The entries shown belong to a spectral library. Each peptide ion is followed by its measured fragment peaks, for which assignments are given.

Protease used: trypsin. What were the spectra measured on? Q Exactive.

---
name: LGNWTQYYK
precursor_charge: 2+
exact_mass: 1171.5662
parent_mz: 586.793
moz: [101.071, 102.056, 104.054, 129.103, 130.065, 130.087, 136.076, 143.118, 145.061, 147.113, 159.092, 171.077, 171.113, 199.071, 216.099, 226.082, 230.114, 234.146, 239.155, 242.150, 244.094, 244.130, 273.135, 285.155, 299.139, 310.177, 329.147, 331.234, 393.179, 433.267, 473.242, 531.313, 583.285, 584.276, 659.371, 702.347, 772.455, 781.375, 930.538, 1059.492]
abundance: [16, 41, 17, 71, 74, 78, 90, 16, 21, 100, 85, 17, 43, 20, 41, 16, 62, 34, 57, 18, 27, 28, 22, 30, 17, 75, 26, 16, 31, 18, 70, 20, 16, 19, 16, 78, 23, 27, 33, 39]
ann: ["imm. Q", null, null, "y1-H2O+", null, "y1-NH3+", "imm. Y", "a2+", null, "y1+", "imm. W", null, "b2+", null, null, null, "int. TQ", null, null, null, null, null, null, "b3+", null, "y2+", null, null, "int. TQY", null, "y3+", null, "y4-H2O+", "y4-NH3+", null, "y5+", null, null, null, "y8+"]
Estimated probability: 0.99

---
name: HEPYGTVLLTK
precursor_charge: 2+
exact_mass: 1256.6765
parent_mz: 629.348
moz: [102.056, 110.072, 129.103, 130.087, 136.076, 138.067, 147.114, 175.119, 176.083, 194.094, 200.140, 215.140, 221.103, 222.088, 233.129, 239.115, 240.136, 248.161, 249.099, 258.146, 261.124, 267.110, 304.130, 318.145, 361.243, 401.184, 419.192, 474.328, 490.270, 500.248, 518.261, 631.347, 667.284, 685.299, 721.456, 731.466, 744.430, 784.360, 845.653, 991.578]
abundance: [5, 100, 29, 17, 21, 4, 22, 4, 13, 18, 11, 5, 26, 5, 9, 70, 4, 25, 36, 5, 7, 69, 4, 8, 6, 28, 15, 10, 4, 17, 10, 8, 6, 7, 5, 4, 5, 6, 4, 11]
ann: ["imm. E", "imm. H", "y1-H2O+", "y1-NH3+", "imm. Y", null, "y1+", null, null, null, null, "int. LT", null, null, "int. PY-CO", "a2+", "int. GTV-H2O", "y2+", "b2-H2O+", "int. GTV", "int. PY", "b2+", null, "int. PYG", "y3+", null, "int. PYGT", "y4+", null, null, "int. PYGTV", "int. PYGTVL", "b6-H2O+", "b6+", null, "y7+", null, "b7+", null, "y9+"]
Estimated probability: 0.99

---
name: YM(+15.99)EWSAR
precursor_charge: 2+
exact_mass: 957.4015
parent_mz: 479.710
moz: [102.056, 110.072, 115.087, 116.071, 119.050, 120.082, 129.103, 130.087, 136.039, 136.076, 145.098, 147.044, 147.114, 157.061, 159.077, 159.092, 173.093, 173.129, 175.120, 201.124, 213.087, 215.140, 217.138, 219.113, 229.129, 230.082, 247.108, 259.123, 261.156, 311.106, 315.178, 316.162, 333.189, 376.150, 519.270, 630.297, 648.313, 658.293, 719.366, 731.348]
abundance: [4, 12, 3, 3, 8, 17, 19, 6, 3, 100, 13, 4, 8, 4, 4, 7, 9, 8, 25, 8, 3, 4, 6, 11, 4, 58, 17, 7, 7, 4, 11, 7, 19, 4, 31, 11, 38, 6, 8, 36]
ann: ["imm. E", null, null, null, null, null, null, null, null, "imm. Y", null, null, null, null, "int. SA", "imm. W", null, null, "y1+", null, null, null, null, null, "y2-NH3+", null, "b2-CH4SO+", null, null, "b2+", "y3-H2O+", "y3-NH3+", "y3+", "b3-CH4SO+", "y4+", "y5-H2O+", "y5+", null, null, "y6-CH4SO+"]
Estimated probability: 0.99